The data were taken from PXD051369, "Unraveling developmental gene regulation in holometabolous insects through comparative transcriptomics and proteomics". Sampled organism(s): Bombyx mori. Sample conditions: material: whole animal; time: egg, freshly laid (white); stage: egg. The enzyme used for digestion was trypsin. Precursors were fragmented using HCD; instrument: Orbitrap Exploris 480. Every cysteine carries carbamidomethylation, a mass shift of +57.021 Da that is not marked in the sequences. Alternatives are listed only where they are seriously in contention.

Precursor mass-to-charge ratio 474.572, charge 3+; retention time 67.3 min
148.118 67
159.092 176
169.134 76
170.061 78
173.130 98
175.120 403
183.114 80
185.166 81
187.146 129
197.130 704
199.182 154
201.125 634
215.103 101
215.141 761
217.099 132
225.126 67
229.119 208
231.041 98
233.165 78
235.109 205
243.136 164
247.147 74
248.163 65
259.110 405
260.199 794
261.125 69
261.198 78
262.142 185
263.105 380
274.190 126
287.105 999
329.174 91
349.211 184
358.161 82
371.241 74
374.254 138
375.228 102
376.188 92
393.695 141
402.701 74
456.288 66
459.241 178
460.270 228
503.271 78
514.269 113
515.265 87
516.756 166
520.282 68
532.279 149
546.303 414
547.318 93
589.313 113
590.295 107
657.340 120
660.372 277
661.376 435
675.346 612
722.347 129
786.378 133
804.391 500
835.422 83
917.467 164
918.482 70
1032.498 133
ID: EIFDLEEGDRAK (99%)
Calculated mass: 1420.6834 Da
Intensity explained: 36%
Bonds covered: 7 of 11
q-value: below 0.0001
Source protein: Endoplasmin-like protein (101743498, H9U396)
Residues: 597-608
Organism: Bombyx mori
Fragment matches:
374.254  y3 +RAK
546.303  y5 +GD
675.346  y6 +E
804.391  y7 +E
402.701  y7++
917.467  y8 +L
459.241  y8++
1032.498  y9 +D
516.756  y9++
590.295  y10++ +F
243.136  b2 +EI
201.125  y2-NH3
657.340  y6-H2O
329.174  y6-H2O++
786.378  y7-H2O
393.695  y7-H2O++
225.126  b2-H2O
215.141  a2
358.161  DLE internal
376.188  IFD internal